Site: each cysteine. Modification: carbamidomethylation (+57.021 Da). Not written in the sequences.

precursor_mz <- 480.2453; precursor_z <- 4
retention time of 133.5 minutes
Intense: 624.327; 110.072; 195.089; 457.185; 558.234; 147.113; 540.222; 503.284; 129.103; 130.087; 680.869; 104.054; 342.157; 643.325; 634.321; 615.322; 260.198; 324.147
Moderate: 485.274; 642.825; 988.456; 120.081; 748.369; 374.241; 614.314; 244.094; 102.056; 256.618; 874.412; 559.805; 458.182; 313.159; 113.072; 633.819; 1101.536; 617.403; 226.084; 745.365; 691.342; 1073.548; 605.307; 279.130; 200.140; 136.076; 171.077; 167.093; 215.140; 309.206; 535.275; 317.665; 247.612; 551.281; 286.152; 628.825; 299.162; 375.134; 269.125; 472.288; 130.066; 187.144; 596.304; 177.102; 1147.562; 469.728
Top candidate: HGFDTLERLTGGMENIK - high, 99%
Molecular formula: C82H132N24O27S; Bond coverage: 14 of 16; Precursor neutral mass: 1916.952 Da; Stretches of unproven order: H1-G2, R8-L9
Ions assigned:
624.327  y11++
110.072  H immonium
195.089  b2
457.185  b4
558.234  b5
147.113  y1
540.222  b5-H2O
503.284  y4
129.103  y1-H2O
130.087  y1-NH3
680.869  y12++
104.054  M immonium
342.157  b3
643.325  b12++ 13C
634.321  y5
615.322  y11-H2O++
260.198  y2
324.147  b3-H2O
485.274  y4-H2O
642.825  b12++
120.081  F immonium
748.369  y7
374.241  y3
614.314  b11++
244.094  EN internal
102.056  E immonium
559.805  y10++
633.819  b12-H2O++
226.084  EN-H2O internal
691.342  y6
605.307  b11-H2O++
167.093  a2
215.140  TL internal
535.275  b9++
317.665  y5++
286.152  ER internal
375.134  MEN internal
187.144  TL-CO internal
469.728  b8-H2O++

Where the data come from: The origin of the sample is Homo sapiens. Experimental condition: method: Q Exactive, LC-MS/MS. Digestion enzyme: trypsin. The experiment used HCD for fragmentation.